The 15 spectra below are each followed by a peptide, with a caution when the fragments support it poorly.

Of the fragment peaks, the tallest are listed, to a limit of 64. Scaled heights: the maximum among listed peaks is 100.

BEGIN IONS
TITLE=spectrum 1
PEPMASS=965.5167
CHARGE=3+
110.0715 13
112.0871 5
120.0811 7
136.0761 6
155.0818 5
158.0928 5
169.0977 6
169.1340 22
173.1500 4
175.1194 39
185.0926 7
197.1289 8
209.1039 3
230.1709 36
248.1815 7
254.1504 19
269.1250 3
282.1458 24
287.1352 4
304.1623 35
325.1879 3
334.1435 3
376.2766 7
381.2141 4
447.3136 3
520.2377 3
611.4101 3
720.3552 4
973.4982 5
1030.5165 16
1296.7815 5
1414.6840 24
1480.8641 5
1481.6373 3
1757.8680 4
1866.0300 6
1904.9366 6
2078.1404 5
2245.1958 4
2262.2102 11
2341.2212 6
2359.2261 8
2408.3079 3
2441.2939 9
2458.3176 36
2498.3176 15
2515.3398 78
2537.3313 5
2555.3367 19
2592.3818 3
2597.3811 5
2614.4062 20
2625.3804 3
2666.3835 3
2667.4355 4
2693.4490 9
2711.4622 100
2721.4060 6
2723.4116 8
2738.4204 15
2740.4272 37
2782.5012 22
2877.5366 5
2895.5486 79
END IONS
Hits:
1. [+42.0106]-AAPVGPVK[+229.1629]FWRPGTEGPGVSISEER (0.90)
Fragment ions:
m/z 175.1194: y1+
m/z 304.1623: y2+
m/z 520.2377: y4+
m/z 720.3552: y6+
m/z 973.4982: y9+
m/z 1030.5165: y10+
m/z 1414.6840: y14+
m/z 185.0926: b2+
m/z 282.1458: b3+
m/z 381.2141: b4+
m/z 1480.8641: b11+
m/z 2262.2102: b20+
m/z 158.0928: y1-NH3+
m/z 287.1352: y2-NH3+
m/z 2693.4490: y23-NH3+
m/z 2245.1958: b20-NH3+
m/z 254.1504: a3+
m/z 325.1879: internal APVG
m/z 611.4101: internal GPVK[+229.1629]
m/z 112.0871: R-NH3 immonium
m/z 120.0811: F immonium
m/z 230.1709: intact tag

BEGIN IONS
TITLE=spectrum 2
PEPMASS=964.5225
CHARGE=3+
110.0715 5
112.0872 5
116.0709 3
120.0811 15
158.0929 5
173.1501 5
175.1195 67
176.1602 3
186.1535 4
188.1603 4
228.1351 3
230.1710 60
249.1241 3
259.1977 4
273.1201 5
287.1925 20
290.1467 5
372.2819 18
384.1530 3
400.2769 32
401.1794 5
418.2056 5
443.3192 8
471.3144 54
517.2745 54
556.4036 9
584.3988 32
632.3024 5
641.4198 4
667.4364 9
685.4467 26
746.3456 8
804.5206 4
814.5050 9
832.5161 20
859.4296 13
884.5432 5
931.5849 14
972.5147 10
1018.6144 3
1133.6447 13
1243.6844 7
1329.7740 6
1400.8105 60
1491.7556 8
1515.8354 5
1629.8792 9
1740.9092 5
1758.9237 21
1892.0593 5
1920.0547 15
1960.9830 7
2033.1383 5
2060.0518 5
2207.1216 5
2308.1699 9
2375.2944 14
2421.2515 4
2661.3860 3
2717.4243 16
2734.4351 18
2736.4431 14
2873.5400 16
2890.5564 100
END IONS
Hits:
1. [+229.1629]-GLAITFVSDENDAK[+229.1629]ILNDVQDR (0.99)
Fragment ions:
m/z 175.1195: y1+
m/z 290.1467: y2+
m/z 418.2056: y3+
m/z 517.2745: y4+
m/z 632.3024: y5+
m/z 746.3456: y6+
m/z 859.4296: y7+
m/z 972.5147: y8+
m/z 1329.7740: y9+
m/z 1400.8105: y10+
m/z 1515.8354: y11+
m/z 1629.8792: y12+
m/z 1758.9237: y13+
m/z 1960.9830: y15+
m/z 2060.0518: y16+
m/z 2207.1216: y17+
m/z 2308.1699: y18+
m/z 2421.2515: y19+
m/z 287.1925: b1+
m/z 400.2769: b2+
m/z 471.3144: b3+
m/z 584.3988: b4+
m/z 685.4467: b5+
m/z 832.5161: b6+
m/z 931.5849: b7+
m/z 1018.6144: b8+
m/z 1133.6447: b9+
m/z 1491.7556: b12+
m/z 1920.0547: b14+
m/z 2033.1383: b15+
m/z 2375.2944: b18+
m/z 158.0929: y1-NH3+
m/z 273.1201: y2-NH3+
m/z 401.1794: y3-NH3+
m/z 1740.9092: y13-H2O+
m/z 667.4364: b5-H2O+
m/z 814.5050: b6-H2O+
m/z 259.1977: a1+
m/z 372.2819: a2+
m/z 443.3192: a3+
m/z 556.4036: a4+
m/z 804.5206: a6+
m/z 1892.0593: a14+
m/z 228.1351: internal LN
m/z 249.1241: internal TF
m/z 112.0872: R-NH3 immonium
m/z 120.0811: F immonium
m/z 230.1710: intact tag

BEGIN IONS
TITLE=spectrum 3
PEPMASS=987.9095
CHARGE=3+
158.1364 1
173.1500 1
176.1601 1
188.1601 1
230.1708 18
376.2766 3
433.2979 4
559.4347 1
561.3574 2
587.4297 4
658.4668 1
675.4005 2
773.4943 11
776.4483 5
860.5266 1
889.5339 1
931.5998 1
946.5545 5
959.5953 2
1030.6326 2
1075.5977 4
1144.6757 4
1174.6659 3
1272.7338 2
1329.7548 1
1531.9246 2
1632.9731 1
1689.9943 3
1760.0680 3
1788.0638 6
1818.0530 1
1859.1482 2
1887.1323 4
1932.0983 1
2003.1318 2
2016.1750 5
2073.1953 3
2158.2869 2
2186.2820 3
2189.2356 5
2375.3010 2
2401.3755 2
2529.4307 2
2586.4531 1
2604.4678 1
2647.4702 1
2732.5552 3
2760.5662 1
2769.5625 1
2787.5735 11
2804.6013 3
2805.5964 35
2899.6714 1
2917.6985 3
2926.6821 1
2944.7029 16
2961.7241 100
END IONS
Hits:
1. [+229.1629]-K[+229.1629]ADSVANQGTK[+229.1629]VEGITNQGK[+229.1629] (0.99)
Fragment ions:
m/z 376.2766: y1+
m/z 433.2979: y2+
m/z 561.3574: y3+
m/z 675.4005: y4+
m/z 776.4483: y5+
m/z 889.5339: y6+
m/z 946.5545: y7+
m/z 1075.5977: y8+
m/z 1174.6659: y9+
m/z 1531.9246: y10+
m/z 1632.9731: y11+
m/z 1689.9943: y12+
m/z 1818.0530: y13+
m/z 1932.0983: y14+
m/z 2003.1318: y15+
m/z 2189.2356: y17+
m/z 2375.3010: y19+
m/z 587.4297: b1+
m/z 658.4668: b2+
m/z 773.4943: b3+
m/z 860.5266: b4+
m/z 959.5953: b5+
m/z 1030.6326: b6+
m/z 1144.6757: b7+
m/z 1272.7338: b8+
m/z 1329.7548: b9+
m/z 1788.0638: b11+
m/z 1887.1323: b12+
m/z 2016.1750: b13+
m/z 2073.1953: b14+
m/z 2186.2820: b15+
m/z 2401.3755: b17+
m/z 2529.4307: b18+
m/z 2586.4531: b19+
m/z 559.4347: a1+
m/z 931.5998: a5+
m/z 1760.0680: a11+
m/z 1859.1482: a12+
m/z 2158.2869: a15+
m/z 2961.7241: parent+
m/z 230.1708: intact tag

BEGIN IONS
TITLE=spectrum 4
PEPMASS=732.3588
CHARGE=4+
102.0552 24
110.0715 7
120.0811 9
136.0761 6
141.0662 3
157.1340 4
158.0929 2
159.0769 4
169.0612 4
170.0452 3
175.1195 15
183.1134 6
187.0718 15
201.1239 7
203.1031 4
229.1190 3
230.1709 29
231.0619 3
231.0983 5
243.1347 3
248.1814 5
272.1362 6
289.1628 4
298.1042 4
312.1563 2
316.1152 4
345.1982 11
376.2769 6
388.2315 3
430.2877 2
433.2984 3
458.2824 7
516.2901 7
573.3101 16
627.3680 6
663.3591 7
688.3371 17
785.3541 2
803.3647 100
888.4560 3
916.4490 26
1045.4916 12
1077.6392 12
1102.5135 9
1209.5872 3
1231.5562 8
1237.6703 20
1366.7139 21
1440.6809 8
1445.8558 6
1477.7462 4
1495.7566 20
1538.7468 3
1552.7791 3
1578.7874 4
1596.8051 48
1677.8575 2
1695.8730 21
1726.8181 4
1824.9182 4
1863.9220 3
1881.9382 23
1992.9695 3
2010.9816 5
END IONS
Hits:
1. [+229.1629]-DIDDDLEGEVTEEC[+57.0215]GK[+229.1629]FGAVNR (0.99)
Fragment ions:
m/z 175.1195: y1+
m/z 289.1628: y2+
m/z 388.2315: y3+
m/z 516.2901: y5+
m/z 663.3591: y6+
m/z 1077.6392: y8+
m/z 1237.6703: y9+
m/z 1366.7139: y10+
m/z 1495.7566: y11+
m/z 1596.8051: y12+
m/z 1695.8730: y13+
m/z 1824.9182: y14+
m/z 1881.9382: y15+
m/z 2010.9816: y16+
m/z 345.1982: b1+
m/z 458.2824: b2+
m/z 573.3101: b3+
m/z 688.3371: b4+
m/z 803.3647: b5+
m/z 916.4490: b6+
m/z 1045.4916: b7+
m/z 1102.5135: b8+
m/z 1231.5562: b9+
m/z 158.0929: y1-NH3+
m/z 272.1362: y2-NH3+
m/z 1477.7462: y11-H2O+
m/z 1578.7874: y12-H2O+
m/z 1677.8575: y13-H2O+
m/z 1863.9220: y15-H2O+
m/z 1992.9695: y16-H2O+
m/z 785.3541: b5-H2O+
m/z 430.2877: a2+
m/z 888.4560: a6+
m/z 159.0769: internal EG-CO
m/z 169.0612: internal EG-H2O
m/z 183.1134: internal VT-H2O
m/z 187.0718: internal EG
m/z 201.1239: internal VT
m/z 203.1031: internal TE-CO
m/z 229.1190: internal ID
m/z 231.0619: internal DD
m/z 231.0983: internal TE
m/z 243.1347: internal LE
m/z 298.1042: internal EGE-H2O
m/z 316.1152: internal EGE
m/z 102.0552: E immonium
m/z 120.0811: F immonium
m/z 230.1709: intact tag

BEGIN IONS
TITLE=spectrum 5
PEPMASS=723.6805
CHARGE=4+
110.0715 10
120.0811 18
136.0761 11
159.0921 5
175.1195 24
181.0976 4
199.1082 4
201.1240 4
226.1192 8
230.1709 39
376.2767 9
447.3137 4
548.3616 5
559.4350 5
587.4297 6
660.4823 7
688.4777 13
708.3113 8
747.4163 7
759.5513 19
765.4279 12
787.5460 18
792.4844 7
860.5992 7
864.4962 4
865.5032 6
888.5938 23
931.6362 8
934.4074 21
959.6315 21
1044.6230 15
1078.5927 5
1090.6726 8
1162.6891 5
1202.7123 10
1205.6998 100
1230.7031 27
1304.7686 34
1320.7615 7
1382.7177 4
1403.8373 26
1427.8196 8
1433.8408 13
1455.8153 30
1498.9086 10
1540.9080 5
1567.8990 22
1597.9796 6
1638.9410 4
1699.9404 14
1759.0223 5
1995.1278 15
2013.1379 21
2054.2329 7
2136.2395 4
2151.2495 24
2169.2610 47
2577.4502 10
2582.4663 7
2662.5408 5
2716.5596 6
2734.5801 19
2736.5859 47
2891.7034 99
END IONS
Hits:
1. [+229.1629]-GFLEK[+229.1629]ESAIVSRPLNPFTAK[+229.1629] (0.90)
Fragment ions:
m/z 376.2767: y1+
m/z 447.3137: y2+
m/z 548.3616: y3+
m/z 792.4844: y5+
m/z 1162.6891: b6+
m/z 1320.7615: b8+
m/z 1433.8408: b9+
m/z 1759.0223: b12-NH3+
m/z 2891.7034: parent+
m/z 120.0811: F immonium
m/z 230.1709: intact tag

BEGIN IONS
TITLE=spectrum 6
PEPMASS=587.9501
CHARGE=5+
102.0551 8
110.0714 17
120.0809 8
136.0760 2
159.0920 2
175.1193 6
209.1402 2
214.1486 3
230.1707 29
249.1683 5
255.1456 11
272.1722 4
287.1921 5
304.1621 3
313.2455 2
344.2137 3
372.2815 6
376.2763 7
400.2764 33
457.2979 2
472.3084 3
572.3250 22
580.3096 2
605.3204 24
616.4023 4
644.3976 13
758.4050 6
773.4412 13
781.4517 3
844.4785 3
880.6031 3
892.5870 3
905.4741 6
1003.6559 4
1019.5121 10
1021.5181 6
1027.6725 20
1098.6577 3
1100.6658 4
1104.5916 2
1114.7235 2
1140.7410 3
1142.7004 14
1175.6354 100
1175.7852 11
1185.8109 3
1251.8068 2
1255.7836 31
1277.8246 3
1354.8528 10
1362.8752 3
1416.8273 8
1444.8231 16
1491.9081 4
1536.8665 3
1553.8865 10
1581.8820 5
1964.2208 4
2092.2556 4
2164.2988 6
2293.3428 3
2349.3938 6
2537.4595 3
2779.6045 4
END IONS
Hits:
1. [+229.1629]-GLPFEAENK[+229.1629]HVIDFFK[+229.1629]K[+229.1629] (0.99)
Fragment ions:
m/z 376.2763: y1+
m/z 880.6031: y3+
m/z 1027.6725: y4+
m/z 1142.7004: y5+
m/z 1255.7836: y6+
m/z 1354.8528: y7+
m/z 1491.9081: y8+
m/z 2092.2556: y11+
m/z 287.1921: b1+
m/z 400.2764: b2+
m/z 644.3976: b4+
m/z 773.4412: b5+
m/z 844.4785: b6+
m/z 1444.8231: b9+
m/z 1581.8820: b10+
m/z 372.2815: a2+
m/z 616.4023: a4+
m/z 1416.8273: a9+
m/z 1553.8865: a10+
m/z 102.0551: E immonium
m/z 110.0714: H immonium
m/z 120.0809: F immonium
m/z 230.1707: intact tag

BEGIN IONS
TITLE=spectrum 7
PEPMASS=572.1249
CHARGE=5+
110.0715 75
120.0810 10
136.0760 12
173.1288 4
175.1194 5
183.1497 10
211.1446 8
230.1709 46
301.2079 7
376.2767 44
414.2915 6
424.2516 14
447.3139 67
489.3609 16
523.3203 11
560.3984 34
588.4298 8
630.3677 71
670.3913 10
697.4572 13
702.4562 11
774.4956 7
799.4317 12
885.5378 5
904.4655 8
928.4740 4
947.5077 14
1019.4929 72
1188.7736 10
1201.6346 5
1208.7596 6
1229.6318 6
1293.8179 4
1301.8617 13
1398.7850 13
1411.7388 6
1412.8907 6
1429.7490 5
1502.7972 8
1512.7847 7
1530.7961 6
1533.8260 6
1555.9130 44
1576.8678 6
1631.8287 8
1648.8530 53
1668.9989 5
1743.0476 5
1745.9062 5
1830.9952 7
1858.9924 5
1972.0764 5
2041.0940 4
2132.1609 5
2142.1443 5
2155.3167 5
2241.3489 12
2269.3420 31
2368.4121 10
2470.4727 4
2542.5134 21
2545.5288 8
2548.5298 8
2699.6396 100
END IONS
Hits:
1. [+229.1629]-ALTDYRAELRDDPIISTHLAK[+229.1629] (0.99)
Fragment ions:
m/z 376.2767: y1+
m/z 447.3139: y2+
m/z 560.3984: y3+
m/z 697.4572: y4+
m/z 885.5378: y6+
m/z 1208.7596: y9+
m/z 301.2079: b1+
m/z 414.2915: b2+
m/z 630.3677: b4+
m/z 1533.8260: b11+
m/z 1648.8530: b12+
m/z 1745.9062: b13+
m/z 1858.9924: b14+
m/z 1972.0764: b15+
m/z 1631.8287: b12-NH3+
m/z 2041.0940: b16-H2O+
m/z 2142.1443: b17-H2O+
m/z 1830.9952: a14+
m/z 183.1497: internal PI-CO
m/z 211.1446: internal PI
m/z 110.0715: H immonium
m/z 136.0760: Y immonium
m/z 230.1709: intact tag

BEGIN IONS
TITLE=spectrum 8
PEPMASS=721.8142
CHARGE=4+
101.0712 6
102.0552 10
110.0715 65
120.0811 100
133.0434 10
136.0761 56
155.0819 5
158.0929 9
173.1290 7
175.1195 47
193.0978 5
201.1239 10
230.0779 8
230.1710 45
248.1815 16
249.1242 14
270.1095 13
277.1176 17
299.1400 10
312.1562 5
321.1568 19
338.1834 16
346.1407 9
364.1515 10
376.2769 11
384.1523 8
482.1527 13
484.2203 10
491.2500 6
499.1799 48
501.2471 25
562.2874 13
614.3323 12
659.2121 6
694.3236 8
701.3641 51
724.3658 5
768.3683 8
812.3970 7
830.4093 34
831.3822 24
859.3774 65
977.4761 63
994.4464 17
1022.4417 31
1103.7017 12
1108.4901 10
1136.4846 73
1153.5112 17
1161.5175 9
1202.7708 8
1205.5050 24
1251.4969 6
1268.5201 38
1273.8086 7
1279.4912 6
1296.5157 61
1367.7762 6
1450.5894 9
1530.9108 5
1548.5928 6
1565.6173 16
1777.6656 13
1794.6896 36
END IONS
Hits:
1. [+229.1629]-TC[+57.0215]AC[+57.0215]HYNC[+57.0215]PGDNDIFESLYYR (0.99)
Fragment ions:
m/z 175.1195: y1+
m/z 338.1834: y2+
m/z 501.2471: y3+
m/z 614.3323: y4+
m/z 701.3641: y5+
m/z 830.4093: y6+
m/z 977.4761: y7+
m/z 491.2500: b2+
m/z 562.2874: b3+
m/z 859.3774: b5+
m/z 1022.4417: b6+
m/z 1136.4846: b7+
m/z 1296.5157: b8+
m/z 1450.5894: b10+
m/z 1565.6173: b11+
m/z 1794.6896: b13+
m/z 158.0929: y1-NH3+
m/z 321.1568: y2-NH3+
m/z 484.2203: y3-NH3+
m/z 812.3970: y6-H2O+
m/z 1268.5201: y20-H2O++
m/z 1279.4912: b8-NH3+
m/z 1548.5928: b11-NH3+
m/z 1777.6656: b13-NH3+
m/z 831.3822: a5+
m/z 994.4464: a6+
m/z 1108.4901: a7+
m/z 155.0819: internal PG
m/z 173.1290: internal SL-CO
m/z 201.1239: internal SL
m/z 230.0779: internal DN
m/z 249.1242: internal FE-CO
m/z 270.1095: internal PGD
m/z 277.1176: internal FE
m/z 346.1407: internal FES-H2O
m/z 364.1515: internal FES
m/z 384.1523: internal PGDN
m/z 499.1799: internal PGDND
m/z 102.0552: E immonium
m/z 110.0715: H immonium
m/z 120.0811: F immonium
m/z 133.0434: C(cam) immonium
m/z 136.0761: Y immonium
m/z 230.1710: intact tag

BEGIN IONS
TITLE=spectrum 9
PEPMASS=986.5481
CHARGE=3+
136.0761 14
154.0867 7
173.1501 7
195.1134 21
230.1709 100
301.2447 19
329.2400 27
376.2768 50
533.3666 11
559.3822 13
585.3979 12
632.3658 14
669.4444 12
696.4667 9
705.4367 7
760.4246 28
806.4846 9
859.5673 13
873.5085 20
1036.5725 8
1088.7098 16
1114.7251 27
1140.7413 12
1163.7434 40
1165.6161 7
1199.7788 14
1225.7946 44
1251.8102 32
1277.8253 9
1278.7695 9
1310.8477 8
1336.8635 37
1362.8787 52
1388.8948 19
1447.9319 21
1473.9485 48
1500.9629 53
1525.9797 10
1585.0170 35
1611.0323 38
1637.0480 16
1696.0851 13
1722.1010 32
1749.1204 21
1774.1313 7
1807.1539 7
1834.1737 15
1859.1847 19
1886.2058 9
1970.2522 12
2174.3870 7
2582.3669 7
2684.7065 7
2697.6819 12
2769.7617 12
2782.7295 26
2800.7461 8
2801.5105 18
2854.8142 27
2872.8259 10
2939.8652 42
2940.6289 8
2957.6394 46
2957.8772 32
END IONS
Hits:
1. [+229.1629]-VTAMQLYEC[+57.0215]QLIDK[+229.1629]TTLDK[+229.1629] (0.99)
Fragment ions:
m/z 376.2768: y1+
m/z 705.4367: y4+
m/z 806.4846: y5+
m/z 1163.7434: y6+
m/z 1278.7695: y7+
m/z 329.2400: b1+
m/z 632.3658: b4+
m/z 760.4246: b5+
m/z 873.5085: b6+
m/z 1036.5725: b7+
m/z 1165.6161: b8+
m/z 2582.3669: b18+
m/z 301.2447: a1+
m/z 2957.6394: parent+
m/z 136.0761: Y immonium
m/z 230.1709: intact tag

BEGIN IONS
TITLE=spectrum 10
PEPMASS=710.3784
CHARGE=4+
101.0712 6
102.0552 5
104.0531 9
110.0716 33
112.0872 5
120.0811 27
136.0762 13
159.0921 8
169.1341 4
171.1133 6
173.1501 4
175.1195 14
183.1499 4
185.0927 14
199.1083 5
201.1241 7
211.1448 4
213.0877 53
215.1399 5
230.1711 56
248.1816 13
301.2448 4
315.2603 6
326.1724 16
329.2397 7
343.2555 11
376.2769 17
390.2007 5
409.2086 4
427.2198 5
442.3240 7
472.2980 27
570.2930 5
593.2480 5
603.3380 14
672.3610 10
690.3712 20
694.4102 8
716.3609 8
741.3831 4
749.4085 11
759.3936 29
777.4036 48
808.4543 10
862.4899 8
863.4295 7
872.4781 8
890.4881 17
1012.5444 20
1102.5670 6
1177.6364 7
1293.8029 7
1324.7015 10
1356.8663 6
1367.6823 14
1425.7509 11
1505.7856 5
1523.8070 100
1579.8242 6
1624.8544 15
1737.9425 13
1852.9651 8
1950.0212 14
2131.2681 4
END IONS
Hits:
1. [+229.1629]-LEMSSLPDLTPTFNK[+229.1629]LC[+57.0215]GNSR (0.99)
Fragment ions:
m/z 175.1195: y1+
m/z 593.2480: y5+
m/z 1177.6364: y8+
m/z 1324.7015: y9+
m/z 1425.7509: y10+
m/z 343.2555: b1+
m/z 472.2980: b2+
m/z 603.3380: b3+
m/z 690.3712: b4+
m/z 777.4036: b5+
m/z 890.4881: b6+
m/z 1102.5670: b8+
m/z 1505.7856: y11-NH3+
m/z 672.3610: b4-H2O+
m/z 759.3936: b5-H2O+
m/z 872.4781: b6-H2O+
m/z 315.2603: a1+
m/z 749.4085: a5+
m/z 862.4899: a6+
m/z 326.1724: internal LPD
m/z 427.2198: internal PDLT
m/z 102.0552: E immonium
m/z 104.0531: M immonium
m/z 112.0872: R-NH3 immonium
m/z 120.0811: F immonium
m/z 230.1711: intact tag

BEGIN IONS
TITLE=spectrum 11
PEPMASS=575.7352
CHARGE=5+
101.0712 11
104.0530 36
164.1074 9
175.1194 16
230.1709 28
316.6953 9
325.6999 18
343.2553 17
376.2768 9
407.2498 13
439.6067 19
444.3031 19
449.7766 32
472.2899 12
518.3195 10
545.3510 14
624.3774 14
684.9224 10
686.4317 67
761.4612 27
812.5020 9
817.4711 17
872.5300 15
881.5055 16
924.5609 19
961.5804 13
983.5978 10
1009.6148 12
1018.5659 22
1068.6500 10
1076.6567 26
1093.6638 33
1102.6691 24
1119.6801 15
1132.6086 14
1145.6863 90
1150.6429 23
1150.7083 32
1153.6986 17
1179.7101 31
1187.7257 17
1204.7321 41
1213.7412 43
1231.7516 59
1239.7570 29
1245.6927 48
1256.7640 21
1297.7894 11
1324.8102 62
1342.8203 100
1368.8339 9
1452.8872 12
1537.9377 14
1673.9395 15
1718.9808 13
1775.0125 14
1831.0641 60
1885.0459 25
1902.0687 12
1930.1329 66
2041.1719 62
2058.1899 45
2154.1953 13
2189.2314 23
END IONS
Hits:
1. [+229.1629]-ITELMQVLK[+229.1629]DLNHGK[+229.1629]YER (0.99)
Fragment ions:
m/z 175.1194: y1+
m/z 881.5055: y5+
m/z 1018.5659: y6+
m/z 1132.6086: y7+
m/z 1245.6927: y8+
m/z 1831.0641: y11+
m/z 1930.1329: y12+
m/z 2058.1899: y13+
m/z 2189.2314: y14+
m/z 343.2553: b1+
m/z 444.3031: b2+
m/z 686.4317: b4+
m/z 817.4711: b5+
m/z 1204.7321: b15++
m/z 2041.1719: y13-NH3+
m/z 545.3510: a3+
m/z 101.0712: Q immonium
m/z 104.0530: M immonium
m/z 230.1709: intact tag

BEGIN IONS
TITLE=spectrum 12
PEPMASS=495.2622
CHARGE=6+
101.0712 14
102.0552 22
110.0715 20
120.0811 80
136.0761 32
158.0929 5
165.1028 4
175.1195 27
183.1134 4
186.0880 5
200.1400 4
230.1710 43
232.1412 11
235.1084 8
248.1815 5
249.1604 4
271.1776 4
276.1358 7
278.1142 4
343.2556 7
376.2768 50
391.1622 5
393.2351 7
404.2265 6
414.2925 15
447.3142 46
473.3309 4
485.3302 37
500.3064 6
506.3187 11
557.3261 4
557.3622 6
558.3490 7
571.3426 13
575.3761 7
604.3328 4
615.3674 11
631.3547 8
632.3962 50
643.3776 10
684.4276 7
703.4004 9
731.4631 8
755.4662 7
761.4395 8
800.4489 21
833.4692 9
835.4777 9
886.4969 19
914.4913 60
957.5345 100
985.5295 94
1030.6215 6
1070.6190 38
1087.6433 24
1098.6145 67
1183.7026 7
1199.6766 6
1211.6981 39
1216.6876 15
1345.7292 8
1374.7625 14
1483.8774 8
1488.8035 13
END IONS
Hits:
1. [+229.1629]-TSRPENAIIYNNNEDFQVGQAK[+229.1629] (0.99)
Fragment ions:
m/z 376.2768: y1+
m/z 447.3142: y2+
m/z 575.3761: y3+
m/z 632.3962: y4+
m/z 731.4631: y5+
m/z 800.4489: b5+
m/z 914.4913: b6+
m/z 985.5295: b7+
m/z 1098.6145: b8+
m/z 1211.6981: b9+
m/z 1374.7625: b10+
m/z 1488.8035: b11+
m/z 557.3622: y3-H2O+
m/z 558.3490: y3-NH3+
m/z 615.3674: y4-NH3+
m/z 557.3261: b3-NH3+
m/z 886.4969: a6+
m/z 957.5345: a7+
m/z 1070.6190: a8+
m/z 1183.7026: a9+
m/z 158.0929: internal NA-CO
m/z 186.0880: internal NA
m/z 276.1358: internal FQ
m/z 278.1142: internal YN
m/z 391.1622: internal DFQ
m/z 101.0712: Q immonium
m/z 102.0552: E immonium
m/z 120.0811: F immonium
m/z 136.0761: Y immonium
m/z 230.1710: intact tag

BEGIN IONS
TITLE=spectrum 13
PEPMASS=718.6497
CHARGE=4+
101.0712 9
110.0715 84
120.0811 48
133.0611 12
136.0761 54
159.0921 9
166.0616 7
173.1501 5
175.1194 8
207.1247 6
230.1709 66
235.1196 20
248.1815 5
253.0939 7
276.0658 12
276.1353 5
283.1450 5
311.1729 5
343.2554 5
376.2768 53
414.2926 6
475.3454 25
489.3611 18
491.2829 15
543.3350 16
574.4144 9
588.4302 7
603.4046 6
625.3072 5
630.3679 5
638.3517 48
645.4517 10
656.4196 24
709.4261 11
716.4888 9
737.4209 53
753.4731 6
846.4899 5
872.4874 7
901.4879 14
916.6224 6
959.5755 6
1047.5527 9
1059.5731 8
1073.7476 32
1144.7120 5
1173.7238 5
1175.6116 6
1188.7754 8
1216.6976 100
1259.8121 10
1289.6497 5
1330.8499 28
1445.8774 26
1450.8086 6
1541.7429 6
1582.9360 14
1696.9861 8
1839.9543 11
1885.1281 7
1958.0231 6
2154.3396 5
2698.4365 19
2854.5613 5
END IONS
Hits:
1. [+229.1629]-GFGFVYFQNHDAADK[+229.1629]AAVVK[+229.1629] (0.99)
Fragment ions:
m/z 376.2768: y1+
m/z 475.3454: y2+
m/z 574.4144: y3+
m/z 645.4517: y4+
m/z 716.4888: y5+
m/z 1073.7476: y6+
m/z 1188.7754: y7+
m/z 1259.8121: y8+
m/z 1330.8499: y9+
m/z 1445.8774: y10+
m/z 1582.9360: y11+
m/z 1696.9861: y12+
m/z 491.2829: b3+
m/z 638.3517: b4+
m/z 737.4209: b5+
m/z 1047.5527: b7+
m/z 1175.6116: b8+
m/z 1289.6497: b9+
m/z 1541.7429: b11+
m/z 1059.5731: y15-NH3++
m/z 709.4261: a5+
m/z 253.0939: internal HD
m/z 276.1353: internal FQ
m/z 101.0712: Q immonium
m/z 110.0715: H immonium
m/z 120.0811: F immonium
m/z 136.0761: Y immonium
m/z 230.1709: intact tag

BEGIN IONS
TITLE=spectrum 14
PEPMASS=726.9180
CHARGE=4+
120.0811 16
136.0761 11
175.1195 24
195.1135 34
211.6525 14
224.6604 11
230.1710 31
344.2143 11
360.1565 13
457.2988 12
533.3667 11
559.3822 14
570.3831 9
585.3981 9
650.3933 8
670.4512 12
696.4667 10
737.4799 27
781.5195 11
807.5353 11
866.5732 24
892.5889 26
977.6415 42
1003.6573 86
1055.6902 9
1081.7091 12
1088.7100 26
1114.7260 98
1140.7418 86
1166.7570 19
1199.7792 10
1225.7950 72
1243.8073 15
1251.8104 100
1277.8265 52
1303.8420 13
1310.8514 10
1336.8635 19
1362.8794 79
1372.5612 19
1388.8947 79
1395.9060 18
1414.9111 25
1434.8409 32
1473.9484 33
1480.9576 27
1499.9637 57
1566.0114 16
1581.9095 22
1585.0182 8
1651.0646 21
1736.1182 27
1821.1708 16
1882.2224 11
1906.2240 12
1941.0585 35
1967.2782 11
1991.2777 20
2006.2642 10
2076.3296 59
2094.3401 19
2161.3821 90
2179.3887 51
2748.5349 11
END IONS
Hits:
1. [+229.1629]-NILTYNK[+229.1629]EFPFDVQPVPLRR (0.90)
Fragment ions:
m/z 175.1195: y1+
m/z 737.4799: y6+
m/z 344.2143: b1+
m/z 457.2988: b2+
m/z 570.3831: b3+
m/z 1434.8409: b8+
m/z 1581.9095: b9+
m/z 1941.0585: b12+
m/z 120.0811: F immonium
m/z 136.0761: Y immonium
m/z 230.1710: intact tag

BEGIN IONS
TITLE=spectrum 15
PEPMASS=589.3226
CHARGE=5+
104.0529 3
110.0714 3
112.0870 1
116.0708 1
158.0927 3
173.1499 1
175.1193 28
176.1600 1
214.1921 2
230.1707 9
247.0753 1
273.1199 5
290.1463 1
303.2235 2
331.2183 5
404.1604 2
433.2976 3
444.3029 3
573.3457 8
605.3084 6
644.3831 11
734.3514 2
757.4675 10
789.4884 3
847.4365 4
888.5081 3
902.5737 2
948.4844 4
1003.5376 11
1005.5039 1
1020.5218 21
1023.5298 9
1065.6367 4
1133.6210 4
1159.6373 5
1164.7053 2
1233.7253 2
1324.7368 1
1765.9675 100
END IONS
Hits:
1. [+229.1629]-K[+229.1629]SDIYVC[+57.0215]MISYAHNVAAQGK[+229.1629] (0.65)
2. [+229.1629]-K[+229.1629]SDIYVC[+57.0215]M[+15.9949]ISFAHNVAAQGK[+229.1629] (0.25)
Fragment ions, taking the likeliest candidate:
m/z 433.2976: y2+
m/z 789.4884: b3+
m/z 902.5737: b4+
m/z 1065.6367: b5+
m/z 1164.7053: b6+
m/z 1324.7368: b7+
m/z 104.0529: M immonium
m/z 110.0714: H immonium
m/z 230.1707: intact tag

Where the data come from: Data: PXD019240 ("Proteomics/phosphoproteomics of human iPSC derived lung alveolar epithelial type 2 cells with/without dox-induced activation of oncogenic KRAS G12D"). Source organism: Homo sapiens. Proteins were digested with trypsin. Recorded on Q Exactive HF-X. The peak lists were processed by MaxQuant, which moves fragments of known charge to their 1+ m/z.